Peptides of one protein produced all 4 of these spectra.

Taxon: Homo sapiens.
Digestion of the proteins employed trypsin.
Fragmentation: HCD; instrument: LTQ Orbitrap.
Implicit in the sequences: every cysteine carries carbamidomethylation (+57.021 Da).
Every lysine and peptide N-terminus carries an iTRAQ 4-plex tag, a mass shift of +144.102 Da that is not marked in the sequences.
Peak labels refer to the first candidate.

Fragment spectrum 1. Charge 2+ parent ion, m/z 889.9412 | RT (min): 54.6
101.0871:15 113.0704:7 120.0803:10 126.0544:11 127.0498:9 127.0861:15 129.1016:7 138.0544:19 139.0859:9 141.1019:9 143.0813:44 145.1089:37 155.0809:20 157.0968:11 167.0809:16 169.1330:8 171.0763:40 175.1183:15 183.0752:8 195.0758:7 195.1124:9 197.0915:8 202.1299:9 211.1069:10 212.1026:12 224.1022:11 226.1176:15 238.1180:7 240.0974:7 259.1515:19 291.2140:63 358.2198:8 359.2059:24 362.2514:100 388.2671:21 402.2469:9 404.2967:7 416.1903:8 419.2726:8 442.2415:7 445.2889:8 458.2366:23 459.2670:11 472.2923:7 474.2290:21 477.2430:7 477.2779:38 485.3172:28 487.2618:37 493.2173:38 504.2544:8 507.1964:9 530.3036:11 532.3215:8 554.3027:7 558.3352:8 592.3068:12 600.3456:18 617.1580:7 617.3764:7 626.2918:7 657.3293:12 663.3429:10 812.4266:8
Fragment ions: y1 = 291.2140 | y2 = 362.2514 | y3 = 477.2779 | y4 = 592.3068 | y5 = 663.3429 | b1 = 259.1515 | b2 = 358.2198 | b3 = 487.2618 | b4 = 600.3456 | a3 = 459.2670 | cleaved tag = 145.1089
Interpretation: NVELQCLDADDAK, probability 0.99

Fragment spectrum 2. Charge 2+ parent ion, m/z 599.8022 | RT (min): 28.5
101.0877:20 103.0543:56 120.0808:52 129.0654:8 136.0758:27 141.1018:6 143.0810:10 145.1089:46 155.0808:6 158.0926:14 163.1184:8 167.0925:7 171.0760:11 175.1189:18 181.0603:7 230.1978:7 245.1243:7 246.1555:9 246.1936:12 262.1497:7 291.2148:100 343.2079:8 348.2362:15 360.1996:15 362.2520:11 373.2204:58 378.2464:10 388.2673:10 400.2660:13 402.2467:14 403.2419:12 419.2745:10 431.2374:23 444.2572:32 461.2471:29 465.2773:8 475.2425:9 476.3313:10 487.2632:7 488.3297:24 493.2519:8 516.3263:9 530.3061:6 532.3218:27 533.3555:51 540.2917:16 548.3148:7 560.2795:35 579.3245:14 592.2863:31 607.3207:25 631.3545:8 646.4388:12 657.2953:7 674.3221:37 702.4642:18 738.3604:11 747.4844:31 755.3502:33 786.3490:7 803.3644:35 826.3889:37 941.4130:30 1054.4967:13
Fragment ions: y1 = 175.1189 | y2 = 262.1497 | y4 = 461.2471 | y5 = 592.2863 | y6 = 755.3502 | y7 = 826.3889 | y8 = 941.4130 | b2 = 373.2204 | b3 = 444.2572 | b4 = 607.3207 | b5 = 738.3604 | y1-NH3 = 158.0926 | y2-NH3 = 245.1243 | a1 = 230.1978 | a4 = 579.3245 | imm(Y) = 136.0758 | cleaved tag = 145.1089
Interpretation: IDAYMAQSR, probability 0.99

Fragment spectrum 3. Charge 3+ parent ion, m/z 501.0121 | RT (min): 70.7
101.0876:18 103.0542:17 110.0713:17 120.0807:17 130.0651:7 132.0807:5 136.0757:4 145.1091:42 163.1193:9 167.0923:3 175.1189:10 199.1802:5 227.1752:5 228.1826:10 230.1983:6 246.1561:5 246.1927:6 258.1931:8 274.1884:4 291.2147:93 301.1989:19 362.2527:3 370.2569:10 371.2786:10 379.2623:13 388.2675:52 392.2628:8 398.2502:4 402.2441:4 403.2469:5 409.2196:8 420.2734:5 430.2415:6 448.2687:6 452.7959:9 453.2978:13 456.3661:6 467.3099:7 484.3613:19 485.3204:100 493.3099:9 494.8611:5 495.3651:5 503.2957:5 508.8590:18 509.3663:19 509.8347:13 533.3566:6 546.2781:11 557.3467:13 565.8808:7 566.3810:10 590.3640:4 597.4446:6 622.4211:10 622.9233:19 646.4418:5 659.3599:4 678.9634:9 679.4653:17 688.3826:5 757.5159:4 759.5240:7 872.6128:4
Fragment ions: y1 = 291.2147 | y2 = 388.2675 | y3 = 485.3204 | y4 = 757.5159 | y4^2 = 379.2623 | y5^2 = 452.7959 | y7^2 = 565.8808 | y8^2 = 622.4211 | b1 = 258.1931 | b2 = 371.2786 | b3 = 484.3613 | b4 = 597.4446 | b6^2 = 508.8590 | y1-NH3 = 274.1884 | y2-H2O = 370.2569 | y3-H2O = 467.3099 | a1 = 230.1983 | a3 = 456.3661 | internal LL-CO = 199.1802 | internal LL = 227.1752 | internal FK = 420.2734 | internal LFK = 533.3566 | internal LLFK = 646.4418 | imm(F) = 120.0807 | cleaved tag = 145.1091 | y7^2 iso1 = 566.3810
Interpretation: ILLLFKPPK, probability 0.99

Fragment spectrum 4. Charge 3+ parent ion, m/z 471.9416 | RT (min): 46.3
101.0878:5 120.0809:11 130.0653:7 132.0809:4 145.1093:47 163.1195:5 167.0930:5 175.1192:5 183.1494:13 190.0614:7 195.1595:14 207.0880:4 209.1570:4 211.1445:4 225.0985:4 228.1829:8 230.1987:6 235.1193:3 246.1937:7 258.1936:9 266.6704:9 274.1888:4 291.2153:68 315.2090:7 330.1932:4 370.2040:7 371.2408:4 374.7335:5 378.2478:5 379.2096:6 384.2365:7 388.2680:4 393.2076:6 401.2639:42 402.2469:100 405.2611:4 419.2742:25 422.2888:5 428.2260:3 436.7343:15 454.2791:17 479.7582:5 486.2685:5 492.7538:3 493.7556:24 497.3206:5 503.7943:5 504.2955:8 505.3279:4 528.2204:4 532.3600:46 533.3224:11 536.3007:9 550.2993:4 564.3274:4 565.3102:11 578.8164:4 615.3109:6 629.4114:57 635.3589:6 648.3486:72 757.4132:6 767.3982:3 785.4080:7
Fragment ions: y1 = 291.2153 | y2 = 419.2742 | y3 = 532.3600 | y4 = 629.4114 | y4^2 = 315.2090 | y8^2 = 578.8164 | b1 = 258.1936 | b2 = 405.2611 | b3 = 533.3224 | b4 = 648.3486 | b5 = 785.4080 | b5^2 = 393.2076 | y1-NH3 = 274.1888 | y2-H2O = 401.2639 | y2-NH3 = 402.2469 | b5-H2O = 767.3982 | a1 = 230.1987 | a3 = 505.3279 | a5 = 757.4132 | internal PL-CO = 183.1494 | internal PL = 211.1445 | internal HP = 235.1193 | internal FQDH = 528.2204 | imm(F) = 120.0809 | cleaved tag = 145.1093
Interpretation: IFQDHPLQK, probability 0.99

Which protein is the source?
Band 3 anion transport protein (SLC4A1, P02730).

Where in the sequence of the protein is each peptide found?
IDAYMAQSR (296-304), IFQDHPLQK (543-551), ILLLFKPPK (809-817), NVELQCLDADDAK (880-892).

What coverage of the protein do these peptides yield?
4%, that is 40 of 911 residues.